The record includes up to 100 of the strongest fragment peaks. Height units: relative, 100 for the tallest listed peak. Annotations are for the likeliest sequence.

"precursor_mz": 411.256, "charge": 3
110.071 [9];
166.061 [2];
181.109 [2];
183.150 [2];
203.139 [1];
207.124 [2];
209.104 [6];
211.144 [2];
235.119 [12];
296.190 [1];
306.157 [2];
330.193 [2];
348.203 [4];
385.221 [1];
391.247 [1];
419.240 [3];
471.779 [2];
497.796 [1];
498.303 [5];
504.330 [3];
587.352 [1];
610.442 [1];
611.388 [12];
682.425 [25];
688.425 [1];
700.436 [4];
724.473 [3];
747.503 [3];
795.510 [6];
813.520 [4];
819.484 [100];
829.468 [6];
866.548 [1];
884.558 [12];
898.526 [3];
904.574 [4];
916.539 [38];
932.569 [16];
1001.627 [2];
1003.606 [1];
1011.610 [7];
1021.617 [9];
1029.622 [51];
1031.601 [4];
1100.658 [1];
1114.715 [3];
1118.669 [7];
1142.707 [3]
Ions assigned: 203.139 y2+ +LA | 587.352 y5+ +RLD | 700.436 y6+ +L | 813.520 y7+ +I | 884.558 y8+ +A | 1021.617 y9+ +H | 1118.669 y10+ +P | 211.144 b2+ +LP | 348.203 b3+ +H | 419.240 b4+ +A | 1029.622 b9+ | 1142.707 b10+ +L | 682.425 y6-H2O+ | 795.510 y7-H2O+ | 866.548 y8-H2O+ | 1003.606 y9-H2O+ | 1100.658 y10-H2O+ | 330.193 b3-H2O+ | 1011.610 b9-H2O+ | 183.150 a2+ | 391.247 a4+ | 1001.627 a9+ | 1114.715 a10+ | 306.157 internal PHA | 385.221 internal RLD | 498.303 internal LRLD | 688.425 internal PHAILR | 110.071 imm(H)
Top candidate: LPHAILRLDLA
Assignment confidence: 99%
Chemical formula: C57H98N16O14 | Explained intensity: 43% | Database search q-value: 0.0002 | Precursor neutral mass: 1230.746 Da

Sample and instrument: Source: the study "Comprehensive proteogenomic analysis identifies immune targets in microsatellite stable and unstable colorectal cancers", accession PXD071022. The sample was prepared from Homo sapiens. Experimental condition: material: primary tumor tissue (colon); clinical group: colorectal adenocarcinoma; extract: HLA class I peptides (W6/32 immunoprecipitation). No protease digestion was performed before the peptides were measured. These spectra were measured on Orbitrap Ascend.